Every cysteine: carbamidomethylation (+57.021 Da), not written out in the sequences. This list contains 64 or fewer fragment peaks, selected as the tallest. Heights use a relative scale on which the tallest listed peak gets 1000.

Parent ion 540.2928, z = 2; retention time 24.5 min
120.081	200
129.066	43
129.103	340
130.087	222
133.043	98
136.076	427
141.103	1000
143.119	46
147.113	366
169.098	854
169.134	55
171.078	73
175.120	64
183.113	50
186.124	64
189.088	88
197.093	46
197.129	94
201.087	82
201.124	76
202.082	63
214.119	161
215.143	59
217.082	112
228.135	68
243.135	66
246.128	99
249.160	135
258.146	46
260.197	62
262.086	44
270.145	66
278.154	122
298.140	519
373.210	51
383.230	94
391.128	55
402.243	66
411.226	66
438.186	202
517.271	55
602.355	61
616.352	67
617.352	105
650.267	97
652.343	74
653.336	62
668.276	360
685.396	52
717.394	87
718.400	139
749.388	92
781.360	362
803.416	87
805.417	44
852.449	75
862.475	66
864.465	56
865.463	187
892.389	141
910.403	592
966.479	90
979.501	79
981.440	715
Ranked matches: {"INSIYDLNK": 0.80}
Measured neutral mass: 1078.571 Da
Identified fragments:
147.113: y1 +K
852.449: y7
228.135: b2 +IN
129.103: y1-H2O
130.087: y1-NH3
298.140: b3-NH3
411.226: b4-NH3
136.076: imm. Y

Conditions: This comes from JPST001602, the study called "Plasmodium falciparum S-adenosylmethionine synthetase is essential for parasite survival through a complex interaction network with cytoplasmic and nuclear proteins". Experimental condition: organism: Plasmodium falciparum; strain: NF54; extract: streptavidin pull-down of biotinylated proteins; method: nanoLC-MS/MS Orbitrap Exploris 480 DDA positive mode. The protease used was trypsin. Dissociation method: HCD.